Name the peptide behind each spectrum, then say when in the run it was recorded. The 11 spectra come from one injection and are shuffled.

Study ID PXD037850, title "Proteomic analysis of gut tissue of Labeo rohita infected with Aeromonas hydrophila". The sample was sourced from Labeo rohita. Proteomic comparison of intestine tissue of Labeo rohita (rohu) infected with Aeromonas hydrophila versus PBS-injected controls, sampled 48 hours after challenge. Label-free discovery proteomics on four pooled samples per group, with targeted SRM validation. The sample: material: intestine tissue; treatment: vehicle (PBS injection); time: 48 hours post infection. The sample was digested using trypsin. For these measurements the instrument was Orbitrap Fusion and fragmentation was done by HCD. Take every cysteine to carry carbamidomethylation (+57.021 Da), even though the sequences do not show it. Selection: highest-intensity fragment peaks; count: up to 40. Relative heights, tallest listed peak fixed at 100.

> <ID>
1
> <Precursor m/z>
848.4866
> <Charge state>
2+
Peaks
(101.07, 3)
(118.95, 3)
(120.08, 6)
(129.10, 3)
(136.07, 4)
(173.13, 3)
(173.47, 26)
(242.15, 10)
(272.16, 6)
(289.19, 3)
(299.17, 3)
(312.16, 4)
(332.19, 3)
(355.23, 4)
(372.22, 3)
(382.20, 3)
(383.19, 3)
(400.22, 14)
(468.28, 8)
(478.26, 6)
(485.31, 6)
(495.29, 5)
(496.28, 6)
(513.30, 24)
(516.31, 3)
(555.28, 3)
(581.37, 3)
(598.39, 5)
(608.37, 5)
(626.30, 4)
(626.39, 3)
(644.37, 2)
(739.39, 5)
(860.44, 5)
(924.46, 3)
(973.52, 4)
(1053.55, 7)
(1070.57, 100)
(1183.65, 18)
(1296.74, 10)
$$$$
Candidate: TGLQLLPLSEQAINAK - 99%
Annotation: immonium Q 101.07; y1-H2O 129.10; LQ internal 242.15; b3 272.16; GLQ internal 299.17; y3 332.19; LQL internal 355.23; a4 372.22; b4-H2O 382.20; b4-NH3 383.19; b4 400.22; y9-H2O(2+) 478.26; a5 485.31; b5-H2O 495.29; b5-NH3 496.28; b5 513.30; y5 516.31; PLSEQ internal 555.28; b6-H2O 608.37; y6 644.37; y8 860.44; y9 973.52; y10-NH3 1053.55; y10 1070.57; y11 1183.65; y12 1296.74
Eluted at 80.7 min

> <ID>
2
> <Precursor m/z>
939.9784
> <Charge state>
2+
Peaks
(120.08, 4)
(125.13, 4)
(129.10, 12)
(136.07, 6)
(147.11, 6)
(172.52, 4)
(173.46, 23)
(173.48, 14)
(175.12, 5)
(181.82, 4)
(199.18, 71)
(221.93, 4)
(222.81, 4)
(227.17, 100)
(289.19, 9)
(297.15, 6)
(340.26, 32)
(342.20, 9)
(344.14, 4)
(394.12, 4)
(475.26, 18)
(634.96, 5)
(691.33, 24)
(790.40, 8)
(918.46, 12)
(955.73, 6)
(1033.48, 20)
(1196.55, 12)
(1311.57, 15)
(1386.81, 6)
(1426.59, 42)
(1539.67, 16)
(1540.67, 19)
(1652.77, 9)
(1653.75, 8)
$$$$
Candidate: LIILDDYDQVSEWAAK - 99%
Annotation: y1-H2O 129.10; immonium Y 136.07; y1 147.11; a2 199.18; b2 227.17; y3 289.19; b3 340.26; ILD internal 342.20; LDD internal 344.14; DDY internal 394.12; y4 475.26; y6 691.33; y7 790.40; y8 918.46; y9 1033.48; y10 1196.55; y11 1311.57; y12 1426.59; y13 1539.67; y13 13C 1540.67; y14 1652.77
Eluted at 93.1 min

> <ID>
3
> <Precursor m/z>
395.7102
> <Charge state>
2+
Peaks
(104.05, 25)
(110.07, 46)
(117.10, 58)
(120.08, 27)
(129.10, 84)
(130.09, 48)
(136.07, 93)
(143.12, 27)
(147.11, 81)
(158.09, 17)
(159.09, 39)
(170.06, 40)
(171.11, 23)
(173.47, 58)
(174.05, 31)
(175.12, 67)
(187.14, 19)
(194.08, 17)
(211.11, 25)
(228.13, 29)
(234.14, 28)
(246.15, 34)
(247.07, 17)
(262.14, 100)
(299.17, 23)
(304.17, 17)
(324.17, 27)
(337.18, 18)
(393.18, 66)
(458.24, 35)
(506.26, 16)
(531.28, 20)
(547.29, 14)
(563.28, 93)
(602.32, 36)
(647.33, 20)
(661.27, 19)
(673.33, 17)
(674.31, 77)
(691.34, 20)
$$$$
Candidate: VQGLMDK - 99%
Annotation: immonium M 104.05; y1-H2O 129.10; y1-NH3 130.09; y1 147.11; b2-NH3 211.11; b2 228.13; y2 262.14; QGL internal 299.17; y3 393.18; y4 506.26; y5 563.28; y6-H2O 673.33; y6-NH3 674.31; y6 691.34
Eluted at 30.7 min

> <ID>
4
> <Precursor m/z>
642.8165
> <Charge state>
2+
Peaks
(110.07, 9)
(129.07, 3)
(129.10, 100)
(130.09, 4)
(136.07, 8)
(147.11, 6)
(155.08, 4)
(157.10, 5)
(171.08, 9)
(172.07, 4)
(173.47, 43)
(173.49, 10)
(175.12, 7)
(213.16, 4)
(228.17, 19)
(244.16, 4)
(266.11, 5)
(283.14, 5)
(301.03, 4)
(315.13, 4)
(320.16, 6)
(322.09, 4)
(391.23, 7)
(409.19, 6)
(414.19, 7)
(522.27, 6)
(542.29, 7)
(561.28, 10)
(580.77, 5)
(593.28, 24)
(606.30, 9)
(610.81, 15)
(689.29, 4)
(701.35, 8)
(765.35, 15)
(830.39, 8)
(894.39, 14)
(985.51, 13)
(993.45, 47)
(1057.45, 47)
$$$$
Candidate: VKYENELSM(+15.99)R - 99%
Annotation: immonium Y 136.07; y1 175.12; b2 228.17; b3 391.23; y3 409.19; y4 522.27; y9-CH4SO(2+) 561.28; y9(2+) 593.28; p-CH4SO(2+) 610.81; y6-CH4SO 701.35; y6 765.35; y7-CH4SO 830.39; y7 894.39; y8-CH4SO 993.45; y8 1057.45
Eluted at 31.7 min

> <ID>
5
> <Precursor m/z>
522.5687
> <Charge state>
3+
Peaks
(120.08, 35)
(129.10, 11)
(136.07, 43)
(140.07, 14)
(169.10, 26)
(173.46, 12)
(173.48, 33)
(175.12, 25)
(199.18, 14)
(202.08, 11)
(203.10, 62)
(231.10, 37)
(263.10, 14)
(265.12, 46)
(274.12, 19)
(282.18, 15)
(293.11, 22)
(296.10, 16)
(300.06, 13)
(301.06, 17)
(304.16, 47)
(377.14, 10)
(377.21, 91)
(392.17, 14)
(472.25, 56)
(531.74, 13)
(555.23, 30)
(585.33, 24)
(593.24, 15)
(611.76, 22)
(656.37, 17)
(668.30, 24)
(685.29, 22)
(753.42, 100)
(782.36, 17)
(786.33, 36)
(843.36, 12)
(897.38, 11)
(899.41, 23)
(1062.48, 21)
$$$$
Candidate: TELCYLTHEDER - 99%
Annotation: immonium Y 136.07; y1 175.12; a2 203.10; b2 231.10; y2 304.16; y8(2+) 531.74; y9(2+) 611.76; y10(2+) 668.30; y5 685.29; y6 786.33; y7 899.41; y8 1062.48
Another precursor seems to contribute: YEPALPAER (2+, m/z 523.27): b2 293.11; y4 472.25; y5 585.33; y6 656.37; y7 753.42
Eluted at 45.3 min

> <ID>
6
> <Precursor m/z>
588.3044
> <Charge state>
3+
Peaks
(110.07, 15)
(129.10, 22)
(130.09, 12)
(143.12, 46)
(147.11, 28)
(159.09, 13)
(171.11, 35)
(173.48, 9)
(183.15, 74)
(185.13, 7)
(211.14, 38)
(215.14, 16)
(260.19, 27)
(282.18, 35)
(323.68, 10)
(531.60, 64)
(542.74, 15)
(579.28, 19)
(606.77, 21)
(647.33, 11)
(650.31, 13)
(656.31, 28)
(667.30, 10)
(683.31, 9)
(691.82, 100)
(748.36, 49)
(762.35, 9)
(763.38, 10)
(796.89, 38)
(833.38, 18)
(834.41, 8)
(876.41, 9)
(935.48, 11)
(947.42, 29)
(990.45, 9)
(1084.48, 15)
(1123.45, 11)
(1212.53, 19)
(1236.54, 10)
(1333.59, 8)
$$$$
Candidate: VAPLAVGAHNADEEELK - 99%
Annotation: immonium H 110.07; y1-H2O 129.10; y1-NH3 130.09; a2 143.12; y1 147.11; b2 171.11; PL-CO internal 183.15; LA internal 185.13; PL internal 211.14; y2 260.19; APL internal 282.18; y15(3+) 531.60; y9(2+) 542.74; y11(2+) 606.77; y12(2+) 656.31; y13-NH3(2+) 683.31; y13(2+) 691.82; y14(2+) 748.36; y6 762.35; y15(2+) 796.89; y7 833.38; y8 947.42; y9 1084.48; y11 1212.53
Eluted at 46.3 min

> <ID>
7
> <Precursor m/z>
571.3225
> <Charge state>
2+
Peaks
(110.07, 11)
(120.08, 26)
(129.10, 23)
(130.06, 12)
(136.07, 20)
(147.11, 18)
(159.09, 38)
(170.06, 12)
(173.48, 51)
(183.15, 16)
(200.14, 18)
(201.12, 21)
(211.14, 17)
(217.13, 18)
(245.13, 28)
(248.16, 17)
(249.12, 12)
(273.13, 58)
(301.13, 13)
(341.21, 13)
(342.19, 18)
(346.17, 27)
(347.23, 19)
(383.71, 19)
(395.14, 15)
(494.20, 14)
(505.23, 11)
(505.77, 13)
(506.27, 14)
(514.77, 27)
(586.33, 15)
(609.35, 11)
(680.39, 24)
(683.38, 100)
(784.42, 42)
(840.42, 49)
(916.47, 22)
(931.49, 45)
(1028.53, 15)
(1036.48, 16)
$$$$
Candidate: IPFTPTGGVPR - 99%
Annotation: immonium F 120.08; a2 183.15; b2 211.14; y7(2+) 342.19; PFT internal 346.17; y8-H2O(2+) 383.71; y10-H2O(2+) 505.77; y10-NH3(2+) 506.27; y10(2+) 514.77; y7 683.38; y8 784.42; y9 931.49; y10 1028.53
Another precursor seems to contribute: NWCAYVVTK (2+, m/z 570.78): y1 147.11; y2 248.16; b2 301.13; y3 347.23; y5 609.35; y6 680.39; y7 840.42
Eluted at 56.9 min

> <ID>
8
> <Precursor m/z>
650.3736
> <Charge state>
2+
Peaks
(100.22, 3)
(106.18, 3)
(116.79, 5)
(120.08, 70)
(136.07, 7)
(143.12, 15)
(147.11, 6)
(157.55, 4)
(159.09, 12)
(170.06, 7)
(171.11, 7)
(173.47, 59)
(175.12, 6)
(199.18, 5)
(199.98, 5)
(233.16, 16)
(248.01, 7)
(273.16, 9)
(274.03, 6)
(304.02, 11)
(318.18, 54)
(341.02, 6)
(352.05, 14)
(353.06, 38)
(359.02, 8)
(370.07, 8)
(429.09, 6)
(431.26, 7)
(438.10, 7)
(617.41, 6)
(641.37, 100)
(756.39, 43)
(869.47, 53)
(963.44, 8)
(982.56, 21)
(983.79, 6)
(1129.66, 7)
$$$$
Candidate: GLFIIDPNGVVR - 99%
Annotation: immonium F 120.08; a2 143.12; b2 171.11; y1 175.12; b3 318.18; b4 431.26; y6 641.37; y7 756.39; y8 869.47; y9 982.56
Eluted at 83.7 min

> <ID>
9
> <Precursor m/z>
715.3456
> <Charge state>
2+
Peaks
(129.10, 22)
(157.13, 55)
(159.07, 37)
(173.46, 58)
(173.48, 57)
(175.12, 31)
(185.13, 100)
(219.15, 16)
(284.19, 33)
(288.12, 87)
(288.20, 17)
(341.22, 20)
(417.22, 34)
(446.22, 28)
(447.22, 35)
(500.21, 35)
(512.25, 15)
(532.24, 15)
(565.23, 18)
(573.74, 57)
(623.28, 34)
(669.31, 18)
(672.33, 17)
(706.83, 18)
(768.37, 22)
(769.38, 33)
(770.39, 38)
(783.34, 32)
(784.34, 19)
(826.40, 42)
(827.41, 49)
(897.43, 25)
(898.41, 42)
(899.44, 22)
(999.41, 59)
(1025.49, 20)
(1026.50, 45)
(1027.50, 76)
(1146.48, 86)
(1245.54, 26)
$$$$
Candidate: ALVFTDNHDNQR - 99%
Annotation: a2 157.13; y1 175.12; b2 185.13; b3 284.19; y3 417.22; y8(2+) 500.21; y4 532.24; y9-NH3(2+) 565.23; y9(2+) 573.74; y10(2+) 623.28; y5 669.31; p-NH3(2+) 706.83; y6 783.34; y8 999.41; y9 1146.48; y10 1245.54
Eluted at 36.7 min

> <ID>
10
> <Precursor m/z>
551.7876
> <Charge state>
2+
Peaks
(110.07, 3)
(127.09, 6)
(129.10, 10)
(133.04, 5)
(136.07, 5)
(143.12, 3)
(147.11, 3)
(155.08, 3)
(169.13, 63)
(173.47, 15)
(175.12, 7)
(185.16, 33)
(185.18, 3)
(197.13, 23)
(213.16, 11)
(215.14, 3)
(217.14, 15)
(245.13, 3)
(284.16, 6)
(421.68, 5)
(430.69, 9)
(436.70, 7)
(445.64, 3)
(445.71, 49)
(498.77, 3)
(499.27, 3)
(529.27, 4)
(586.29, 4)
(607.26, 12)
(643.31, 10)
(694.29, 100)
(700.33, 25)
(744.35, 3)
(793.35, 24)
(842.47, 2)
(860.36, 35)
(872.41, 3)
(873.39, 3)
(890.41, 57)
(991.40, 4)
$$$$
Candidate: VIPVSGSQCR - 99%
Annotation: immonium C(cam) 133.04; PV-CO internal 169.13; y1 175.12; a2 185.16; PV internal 197.13; b2 213.16; PVS internal 284.16; y8-H2O(2+) 436.70; y8(2+) 445.71; y5 607.26; y6 694.29; y7 793.35; y8 890.41
Another precursor seems to contribute: LMCGGGPAADR (2+, m/z 552.75): b2 245.13; y5 529.27; y6 586.29; y7 643.31; y8 700.33; y9 860.36; y10 991.40
Eluted at 30.4 min

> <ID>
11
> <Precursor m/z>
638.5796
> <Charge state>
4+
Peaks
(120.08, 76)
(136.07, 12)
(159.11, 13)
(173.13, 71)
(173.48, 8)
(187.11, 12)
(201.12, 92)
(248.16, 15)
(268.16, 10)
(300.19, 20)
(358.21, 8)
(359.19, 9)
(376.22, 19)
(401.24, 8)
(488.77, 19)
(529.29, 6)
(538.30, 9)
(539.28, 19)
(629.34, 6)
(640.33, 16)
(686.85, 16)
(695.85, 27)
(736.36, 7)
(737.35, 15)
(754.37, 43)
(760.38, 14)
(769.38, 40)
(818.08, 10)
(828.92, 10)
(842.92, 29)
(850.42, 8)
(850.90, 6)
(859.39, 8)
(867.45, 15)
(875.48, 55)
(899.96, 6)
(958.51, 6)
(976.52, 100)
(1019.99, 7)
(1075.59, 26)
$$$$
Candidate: VSVVQHSERPSPSFFLNTYQTK - 99%
Annotation: immonium F 120.08; immonium Y 136.07; a2 159.11; b2 187.11; y2 248.16; b3-H2O 268.16; y3-H2O 358.21; y3-NH3 359.19; y3 376.22; y4 539.28; y5 640.33; b13-H2O(2+) 686.85; b13(2+) 695.85; y6-H2O 736.36; y6-NH3 737.35; y6 754.37; b14-H2O(2+) 760.38; b14(2+) 769.38; y21(3+) 818.08; b15(2+) 842.92; y7-NH3 850.42; y7 867.45; y17(2+) 1019.99
Eluted at 59.6 min